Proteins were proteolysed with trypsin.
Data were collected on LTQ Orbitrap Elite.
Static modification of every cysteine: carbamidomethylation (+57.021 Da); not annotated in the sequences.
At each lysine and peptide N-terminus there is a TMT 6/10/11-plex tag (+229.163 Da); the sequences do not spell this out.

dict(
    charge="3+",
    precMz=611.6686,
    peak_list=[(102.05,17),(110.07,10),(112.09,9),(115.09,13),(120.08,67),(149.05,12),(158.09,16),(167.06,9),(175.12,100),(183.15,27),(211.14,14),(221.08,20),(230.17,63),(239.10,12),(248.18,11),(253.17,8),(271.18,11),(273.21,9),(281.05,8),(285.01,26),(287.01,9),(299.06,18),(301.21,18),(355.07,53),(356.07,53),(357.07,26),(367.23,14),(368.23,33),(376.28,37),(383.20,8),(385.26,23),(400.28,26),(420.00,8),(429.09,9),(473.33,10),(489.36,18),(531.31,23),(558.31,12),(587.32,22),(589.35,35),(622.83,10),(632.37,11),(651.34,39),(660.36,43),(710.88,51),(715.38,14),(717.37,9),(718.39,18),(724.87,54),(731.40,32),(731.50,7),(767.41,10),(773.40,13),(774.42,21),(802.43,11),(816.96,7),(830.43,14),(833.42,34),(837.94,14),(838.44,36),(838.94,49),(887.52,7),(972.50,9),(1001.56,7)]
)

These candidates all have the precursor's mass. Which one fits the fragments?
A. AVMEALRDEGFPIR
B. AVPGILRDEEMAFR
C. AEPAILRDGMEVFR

A

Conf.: 0.99
What each peak is: 102.05 imm E | 112.09 imm R-17 | 120.08 imm F | 158.09 y1-17 | 175.12 y1 | 183.15 internal PI-28 | 211.14 internal PI | 230.17 whole tag | 271.18 y2-17 | 273.21 a1 | 301.21 b1 | 368.23 y3-17 | 385.26 y3 | 400.28 b2 | 531.31 b3 | 558.31 b8^2 | 587.32 y10^2 | 589.35 y5 | 622.83 b9^2 | 632.37 a4 | 651.34 b10^2 | 660.36 b4 | 717.37 y12^2 | 718.39 y6 | 724.87 b11^2 | 731.40 b5 | 773.40 b12^2 | 833.42 y7